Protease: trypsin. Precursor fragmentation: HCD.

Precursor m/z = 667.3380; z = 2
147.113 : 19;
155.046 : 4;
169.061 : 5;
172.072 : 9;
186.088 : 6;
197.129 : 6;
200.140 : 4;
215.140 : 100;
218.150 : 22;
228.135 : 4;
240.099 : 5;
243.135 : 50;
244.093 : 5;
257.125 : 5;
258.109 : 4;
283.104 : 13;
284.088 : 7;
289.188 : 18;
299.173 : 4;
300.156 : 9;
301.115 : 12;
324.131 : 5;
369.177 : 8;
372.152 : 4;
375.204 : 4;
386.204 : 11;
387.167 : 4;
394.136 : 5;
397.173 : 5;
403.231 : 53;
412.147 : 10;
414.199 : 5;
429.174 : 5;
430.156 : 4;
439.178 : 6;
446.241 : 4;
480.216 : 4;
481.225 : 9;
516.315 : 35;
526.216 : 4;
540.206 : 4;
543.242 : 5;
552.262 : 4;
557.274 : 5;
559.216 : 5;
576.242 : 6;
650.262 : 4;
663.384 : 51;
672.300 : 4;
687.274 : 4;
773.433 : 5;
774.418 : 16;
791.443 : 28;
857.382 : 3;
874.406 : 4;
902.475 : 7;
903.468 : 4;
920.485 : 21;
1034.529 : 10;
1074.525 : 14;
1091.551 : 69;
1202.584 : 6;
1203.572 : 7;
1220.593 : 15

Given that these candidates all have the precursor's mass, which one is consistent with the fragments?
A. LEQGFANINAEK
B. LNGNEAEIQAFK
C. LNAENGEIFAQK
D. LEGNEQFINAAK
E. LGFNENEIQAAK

D - LEGNEQFINAAK.

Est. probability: 0.90
Labelled peaks: a2+ 215.140, y10+ 1091.551, y4+ 403.231, y6+ 663.384, b2+ 243.135, y5+ 516.315, y7+ 791.443, y2+ 218.150, y8+ 920.485, y1+ 147.113, y3+ 289.188, y7-NH3+ 774.418, y11+ 1220.593, y10-NH3+ 1074.525, internal EGN-H2O 283.104, internal EGN 301.115, y4-NH3+ 386.204, y9+ 1034.529, b3+ 300.156, internal GN 172.072, y11-NH3+ 1203.572, y8-H2O+ 902.475, internal NA 186.088, y11-H2O+ 1202.584, internal NE 244.093, b4-NH3+ 397.173, b4+ 414.199, internal GNEQ 429.174, internal NAA 257.125, internal EQ-H2O 240.099, b5+ 543.242, internal FIN 375.204, internal INA 299.173, internal FINA 446.241, y8-NH3+ 903.468, internal EQ 258.109, internal IN 228.135, b5-NH3+ 526.216, internal EGNE 430.156, internal NEQ 372.152, y2-H2O+ 200.140